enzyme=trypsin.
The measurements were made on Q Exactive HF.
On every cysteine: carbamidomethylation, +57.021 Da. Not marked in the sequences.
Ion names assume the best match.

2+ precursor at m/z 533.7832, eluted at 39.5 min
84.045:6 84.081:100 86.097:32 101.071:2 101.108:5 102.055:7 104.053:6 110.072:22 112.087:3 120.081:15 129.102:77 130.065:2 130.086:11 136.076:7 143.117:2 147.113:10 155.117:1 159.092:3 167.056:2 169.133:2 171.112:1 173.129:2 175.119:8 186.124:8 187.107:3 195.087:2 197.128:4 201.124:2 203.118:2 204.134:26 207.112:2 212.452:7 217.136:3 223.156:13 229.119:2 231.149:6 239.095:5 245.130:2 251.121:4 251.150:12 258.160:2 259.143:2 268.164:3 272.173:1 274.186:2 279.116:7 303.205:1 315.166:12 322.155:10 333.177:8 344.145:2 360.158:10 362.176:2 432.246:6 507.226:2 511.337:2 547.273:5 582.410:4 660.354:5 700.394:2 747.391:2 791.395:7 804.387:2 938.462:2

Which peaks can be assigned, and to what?
y1 (147.11), y2 (204.13), y3 (333.18), y4 (432.25), y5 (547.27), y6 (660.35), y7 (791.40), y8 (938.46), y1-18 (129.10), y1-17 (130.09), y2-18 (186.12), y2-17 (187.11), y3-18 (315.17), b2-18 (258.16), b2-17 (259.14), a1 (101.11), internal DVE (344.15), internal MID (360.16), internal FMID (507.23), Imm-E-18 (84.05), Imm-K-17 (84.08), Imm-L/I (86.10), Imm-E (102.06), Imm-M (104.05), Imm-F (120.08)

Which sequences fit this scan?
{"KFMIDVEGK": "99%"}

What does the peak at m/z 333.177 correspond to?
The peak at m/z 333.177 is assigned to y3, which represents the last 3 residues (EGK), charge 1+.

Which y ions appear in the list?
y1, y2, y3, y4, y5, y6, y7 and y8.

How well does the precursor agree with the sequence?
Theory gives m/z 533.7837; the error is then -1.0 ppm.